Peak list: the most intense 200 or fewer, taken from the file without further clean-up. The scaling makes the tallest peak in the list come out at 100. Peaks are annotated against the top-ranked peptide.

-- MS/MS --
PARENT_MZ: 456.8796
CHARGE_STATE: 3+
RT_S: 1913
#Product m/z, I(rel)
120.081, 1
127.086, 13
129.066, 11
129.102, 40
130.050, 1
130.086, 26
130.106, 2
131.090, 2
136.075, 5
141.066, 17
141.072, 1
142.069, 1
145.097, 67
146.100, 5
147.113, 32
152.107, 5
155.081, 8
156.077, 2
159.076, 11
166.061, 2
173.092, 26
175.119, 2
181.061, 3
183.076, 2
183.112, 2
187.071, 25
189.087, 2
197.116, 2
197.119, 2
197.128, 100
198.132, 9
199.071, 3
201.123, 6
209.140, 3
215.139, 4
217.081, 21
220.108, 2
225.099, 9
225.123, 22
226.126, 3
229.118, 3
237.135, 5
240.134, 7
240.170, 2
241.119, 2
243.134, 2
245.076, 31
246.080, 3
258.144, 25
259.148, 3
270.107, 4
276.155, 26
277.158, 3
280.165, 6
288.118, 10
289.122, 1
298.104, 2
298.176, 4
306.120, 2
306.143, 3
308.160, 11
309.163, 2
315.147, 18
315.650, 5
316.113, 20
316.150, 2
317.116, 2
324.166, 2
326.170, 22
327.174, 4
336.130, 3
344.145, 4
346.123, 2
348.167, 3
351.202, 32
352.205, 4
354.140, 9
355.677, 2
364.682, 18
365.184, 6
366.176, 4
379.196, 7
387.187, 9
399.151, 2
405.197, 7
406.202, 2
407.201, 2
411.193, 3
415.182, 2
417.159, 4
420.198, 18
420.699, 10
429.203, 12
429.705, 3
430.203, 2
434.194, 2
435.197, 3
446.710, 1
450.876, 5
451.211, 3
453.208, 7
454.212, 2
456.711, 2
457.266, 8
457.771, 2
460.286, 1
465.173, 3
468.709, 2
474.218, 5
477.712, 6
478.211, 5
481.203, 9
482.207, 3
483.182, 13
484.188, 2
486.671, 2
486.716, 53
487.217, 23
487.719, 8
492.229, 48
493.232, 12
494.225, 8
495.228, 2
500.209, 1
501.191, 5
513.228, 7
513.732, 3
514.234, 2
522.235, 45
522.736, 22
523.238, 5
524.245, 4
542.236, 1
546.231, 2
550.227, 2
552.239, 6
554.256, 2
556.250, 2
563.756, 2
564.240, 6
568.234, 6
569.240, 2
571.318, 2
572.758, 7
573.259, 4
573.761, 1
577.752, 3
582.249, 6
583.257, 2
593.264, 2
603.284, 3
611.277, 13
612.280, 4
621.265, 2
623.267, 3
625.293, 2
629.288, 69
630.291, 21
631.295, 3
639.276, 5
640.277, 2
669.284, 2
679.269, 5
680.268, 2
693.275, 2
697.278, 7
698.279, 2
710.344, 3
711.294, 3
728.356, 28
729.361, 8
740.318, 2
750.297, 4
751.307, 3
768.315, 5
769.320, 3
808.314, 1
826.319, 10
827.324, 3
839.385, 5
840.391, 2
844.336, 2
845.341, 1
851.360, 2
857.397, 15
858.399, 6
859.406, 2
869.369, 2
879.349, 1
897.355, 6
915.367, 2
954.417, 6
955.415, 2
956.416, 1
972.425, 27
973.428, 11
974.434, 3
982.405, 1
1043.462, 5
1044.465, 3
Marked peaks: 129.10 [y1-H2O], 130.09 [y1-NH3], 130.11 [y1-H2O iso1], 131.09 [y1-NH3 iso1], 147.11 [y1], 215.14 [a2], 225.12 [b2-H2O], 226.13 [b2-H2O iso1], 243.13 [b2], 258.14 [y2-H2O], 259.15 [y2-H2O iso1], 276.16 [y2], 277.16 [y2 iso1], 306.14 [y5^2+], 326.17 [b3-H2O], 327.17 [b3-H2O iso1], 355.68 [y6^2+], 387.19 [y3], 411.19 [y7-H2O^2+], 420.20 [y7^2+], 420.70 [y7^2+ iso1], 450.88 [p-H2O^3+], 451.21 [p-H2O^3+ iso1], 468.71 [y8-H2O^2+], 474.22 [y4], 477.71 [y8^2+], 478.21 [y8^2+ iso1], 513.23 [y9^2+], 513.73 [y9^2+ iso1], 514.23 [y9^2+ iso2], 563.76 [y10^2+], 593.26 [y5-H2O], 611.28 [y5], 612.28 [y5 iso1], 710.34 [y6], 839.39 [y7], 840.39 [y7 iso1], 954.42 [y8], 955.42 [y8 iso1], 956.42 [y8 iso2]
Peptide call: ELTADEVHSQ(-17.03)EK
Match probability: 75%
Neutral mass: 1367.617 Da

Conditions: Sample origin: Marchantia polymorpha. Digestion enzyme: trypsin. Setup: Orbitrap Exploris 480, HCD.